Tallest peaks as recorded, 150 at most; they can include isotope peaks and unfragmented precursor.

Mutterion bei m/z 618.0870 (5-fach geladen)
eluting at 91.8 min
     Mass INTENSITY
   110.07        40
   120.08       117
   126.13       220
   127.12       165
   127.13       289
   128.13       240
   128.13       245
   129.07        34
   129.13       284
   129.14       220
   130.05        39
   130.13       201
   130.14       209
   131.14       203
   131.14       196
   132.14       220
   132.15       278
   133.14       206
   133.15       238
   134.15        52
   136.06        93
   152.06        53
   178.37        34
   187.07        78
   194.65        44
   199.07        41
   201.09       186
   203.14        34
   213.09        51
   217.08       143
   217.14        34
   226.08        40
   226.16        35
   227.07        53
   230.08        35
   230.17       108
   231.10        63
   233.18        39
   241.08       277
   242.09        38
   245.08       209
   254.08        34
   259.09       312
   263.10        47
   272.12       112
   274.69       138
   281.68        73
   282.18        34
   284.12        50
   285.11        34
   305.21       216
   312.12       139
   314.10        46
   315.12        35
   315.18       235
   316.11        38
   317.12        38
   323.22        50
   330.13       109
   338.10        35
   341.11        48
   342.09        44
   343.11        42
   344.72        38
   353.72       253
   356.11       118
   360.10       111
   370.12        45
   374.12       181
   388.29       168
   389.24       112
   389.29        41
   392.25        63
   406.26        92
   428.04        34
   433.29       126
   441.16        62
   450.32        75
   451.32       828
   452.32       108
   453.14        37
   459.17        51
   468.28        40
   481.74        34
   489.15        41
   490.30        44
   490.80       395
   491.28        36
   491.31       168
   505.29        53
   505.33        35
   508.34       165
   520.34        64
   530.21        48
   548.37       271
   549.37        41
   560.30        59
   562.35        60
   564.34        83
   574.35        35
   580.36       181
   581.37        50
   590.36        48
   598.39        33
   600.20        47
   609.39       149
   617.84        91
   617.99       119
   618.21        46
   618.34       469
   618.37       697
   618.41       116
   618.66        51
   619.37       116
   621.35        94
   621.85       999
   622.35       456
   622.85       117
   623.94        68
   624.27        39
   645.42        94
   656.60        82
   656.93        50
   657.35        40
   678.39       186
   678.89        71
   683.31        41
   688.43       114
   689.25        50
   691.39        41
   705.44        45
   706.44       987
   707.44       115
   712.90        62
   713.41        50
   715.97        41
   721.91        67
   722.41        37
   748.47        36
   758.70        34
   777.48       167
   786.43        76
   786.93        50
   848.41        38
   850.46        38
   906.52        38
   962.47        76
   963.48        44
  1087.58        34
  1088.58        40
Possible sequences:
  [+304.2071]-QK[+304.2071]DFDISEQNDS[+79.9663]S[+79.9663]DEEK[+304.2071] | highly likely
Molecular formula: C105[13C]21H201N25[15N]6O53P2; Calculated monoisotopic mass: 3085.3988 Da; Mass error: -0.1 ppm; Bonds covered: 10 of 16; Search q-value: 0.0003; Protein's organism: Mus musculus; Observed mass: 3085.399 Da
Peak assignments: 621.85: b5++ | 451.32: y1 | 622.35: b5++ 13C | 490.80: b3++ | 127.13: reporter ion | 129.13: reporter ion | 132.15: reporter ion | 128.13: reporter ion | 128.13: reporter ion | 133.15: reporter ion | 132.14: reporter ion | 129.14: reporter ion | 126.13: reporter ion | 305.21: intact tag | 130.14: reporter ion | 133.14: reporter ion | 131.14: reporter ion | 130.13: reporter ion | 131.14: reporter ion | 678.39: b6++ | 580.36: y2 | 374.12: internal DEE | 491.31: b3++ 13C | 127.12: reporter ion | 433.29: b2++ | 356.11: internal DEE-H2O | 622.85: b5++ 13C2 | 120.08: imm. F | 452.32: y1 13C | 564.34: b4++ | 786.43: b8++ | 281.68: y2-H2O++ | 678.89: b6++ 13C | 721.91: b7++ | 712.90: b7-H2O++ | 562.35: y2-H2O | 134.15: reporter ion | 581.37: y2 13C | 786.93: b8++ 13C | 713.41: b7-H2O++ 13C | 691.39: y3-H2O | 850.46: b9++ | 722.41: b7++ 13C | 226.16: y1++ | 282.18: y2-H2O++ 13C

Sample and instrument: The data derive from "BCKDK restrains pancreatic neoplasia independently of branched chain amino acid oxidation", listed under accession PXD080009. The sample originates from Mus musculus. Recorded for this sample: material: pancreas tissue; extract: phosphopeptide enrichment (Fe-NTA). Proteins were proteolysed with trypsin. Instrument = Orbitrap Fusion Lumos; fragmentation = HCD.